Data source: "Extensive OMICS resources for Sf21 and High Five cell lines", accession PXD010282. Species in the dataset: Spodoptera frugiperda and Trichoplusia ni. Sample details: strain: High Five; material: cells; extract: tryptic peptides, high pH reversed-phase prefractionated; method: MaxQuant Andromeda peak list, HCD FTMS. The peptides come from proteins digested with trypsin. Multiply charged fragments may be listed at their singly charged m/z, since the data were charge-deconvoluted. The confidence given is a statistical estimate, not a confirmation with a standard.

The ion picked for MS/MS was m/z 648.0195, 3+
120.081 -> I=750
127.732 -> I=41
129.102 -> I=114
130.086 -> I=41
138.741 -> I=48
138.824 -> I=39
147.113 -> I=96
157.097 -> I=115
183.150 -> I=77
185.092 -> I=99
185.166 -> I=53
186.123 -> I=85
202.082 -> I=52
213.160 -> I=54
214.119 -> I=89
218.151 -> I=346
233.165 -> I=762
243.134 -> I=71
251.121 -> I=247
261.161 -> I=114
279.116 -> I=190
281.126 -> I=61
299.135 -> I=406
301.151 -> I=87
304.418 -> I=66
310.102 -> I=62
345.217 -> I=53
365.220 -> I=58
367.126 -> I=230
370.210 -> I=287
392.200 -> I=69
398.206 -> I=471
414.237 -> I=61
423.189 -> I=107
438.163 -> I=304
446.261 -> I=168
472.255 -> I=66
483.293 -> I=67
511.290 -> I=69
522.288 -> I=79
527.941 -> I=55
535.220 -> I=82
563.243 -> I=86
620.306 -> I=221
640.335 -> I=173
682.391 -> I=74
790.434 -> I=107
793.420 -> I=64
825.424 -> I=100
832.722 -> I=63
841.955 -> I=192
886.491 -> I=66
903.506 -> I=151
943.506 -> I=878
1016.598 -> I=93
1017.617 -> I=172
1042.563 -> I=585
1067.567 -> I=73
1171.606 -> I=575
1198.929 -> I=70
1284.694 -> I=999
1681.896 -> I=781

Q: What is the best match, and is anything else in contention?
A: LFPSNVIEVGGFHVVEAK
Confidence in the match: 0.99

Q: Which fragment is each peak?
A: 147.113 -> y_1; 218.151 -> y_2; 446.261 -> y_4; 682.391 -> y_6; 886.491 -> y_8; 943.506 -> y_9; 472.255 -> y_9(2+); 1042.563 -> y_10; 1171.606 -> y_11; 1284.694 -> y_12; 1681.896 -> y_16; 261.161 -> b_2; 129.102 -> y_1-H2O; 130.086 -> y_1-NH3; 233.165 -> a_2; 157.097 -> int(VG); 185.092 -> int(PS); 185.166 -> int(VI-CO); 186.123 -> int(NV-CO); 202.082 -> int(SN); 213.160 -> int(VI); 214.119 -> int(NV); 243.134 -> int(IE); 281.126 -> int(PSN-H2O); 299.135 -> int(PSN); 301.151 -> int(SNV); 398.206 -> int(PSNV); 414.237 -> int(SNVI); 511.290 -> int(PSNVI); 640.335 -> int(PSNVIE); 120.081 -> Imm-F

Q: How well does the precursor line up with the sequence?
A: The calculated m/z equals 648.0193; accordingly, the error equals +0.3 ppm.